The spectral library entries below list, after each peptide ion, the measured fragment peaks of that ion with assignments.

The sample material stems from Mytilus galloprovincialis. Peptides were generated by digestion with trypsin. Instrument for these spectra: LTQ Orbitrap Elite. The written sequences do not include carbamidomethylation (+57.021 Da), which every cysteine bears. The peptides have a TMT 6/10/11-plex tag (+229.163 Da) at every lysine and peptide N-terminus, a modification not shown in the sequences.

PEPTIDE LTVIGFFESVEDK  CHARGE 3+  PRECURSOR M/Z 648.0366
120.081 97 immonium F
159.113 9
164.713 8
230.170 28 tag ion
241.810 8
253.254 15
255.248 11
255.260 16
257.267 21
261.269 30
275.546 8
376.275 20 y1
378.191 8
444.302 16 b2
475.107 8
484.756 9
491.301 19 y2
515.376 8 a3
543.369 49 b3
616.807 8
620.345 34 y3
656.453 16 b4
661.092 8
713.477 100 b5
736.085 11
807.452 12
832.542 12
860.542 26 b6
933.938 10
1011.418 11
1039.612 13
1159.028 18
1292.683 11
1333.058 11
1441.229 11
1443.148 12
1493.645 12
1520.690 12
1564.804 13
1661.616 13
Chance of being right: 99%

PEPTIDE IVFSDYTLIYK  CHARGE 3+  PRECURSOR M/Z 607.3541
120.079 10 immonium F
136.075 57 immonium Y
175.117 9
230.168 40 tag ion
244.144 8
247.105 9
251.245 37
253.240 36
253.252 42
255.259 33
257.253 31
257.266 29
259.259 38
261.266 40
288.200 10
315.256 20 a1
343.252 28 b1
376.272 39 y1
442.319 30 b2
539.335 66 y2
589.383 23 b3
652.415 23 y3
658.404 10 b4-H2O
676.414 16 b4
746.208 8
765.495 9 y4
791.444 100 b5
930.035 9
954.498 15 b6
987.498 11
1016.253 9
1037.540 12 b7-H2O
1197.139 9
1439.153 11
1448.595 9
1589.371 11
1673.579 10
1695.193 11
1720.384 12
1729.182 11
Chance of being right: 99%

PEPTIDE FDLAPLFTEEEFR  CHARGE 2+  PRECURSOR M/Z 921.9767
110.071 11
120.080 44 immonium F
175.118 28 y1
183.148 20 int PL-CO
188.159 9
211.143 21 int PL
230.170 62 tag ion
251.247 61
253.254 38
255.248 44
255.260 36
257.255 48
259.261 51
259.273 51
261.268 54
305.160 12 y2-NH3
322.187 34 y2
349.244 16 a1
377.239 14 b1
451.230 14 y3
492.264 100 b2
577.353 18 a3
580.271 18 y4
605.347 27 b3
648.393 10 a4
676.385 60 b4
709.316 12 y5
810.357 11 y6
886.519 14 b6
1112.003 11
1167.564 26 y9
1221.064 10
1239.602 9
1351.680 30 y11
1354.246 11
1464.400 9
1474.834 9
1685.799 16
1686.815 19
1688.814 15
Chance of being right: 99%

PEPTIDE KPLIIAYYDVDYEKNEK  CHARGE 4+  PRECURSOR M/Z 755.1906
136.076 40 immonium Y
176.160 5
183.149 6
188.160 6
207.113 6
211.144 15
230.170 70 tag ion
248.181 10
251.248 35
253.241 48
255.248 52
255.261 79
259.262 53
259.275 74
261.269 100
294.218 9 b1²⁺
313.245 8
324.228 11 int PLI
376.276 10 y1
429.303 7
432.311 5
442.161 4 int YYD
498.373 7
505.318 4 y2
559.433 26 a1
587.429 31 b1
619.361 14 y3
769.568 34 a3
797.567 51 b3
819.492 7
882.653 43 a4
910.652 63 b4
1023.733 34 b5
1094.765 47 b6
1110.599 6
1257.823 13 b7
1268.722 15 y6
1384.739 4
1603.783 7
1761.915 10
Chance of being right: 99%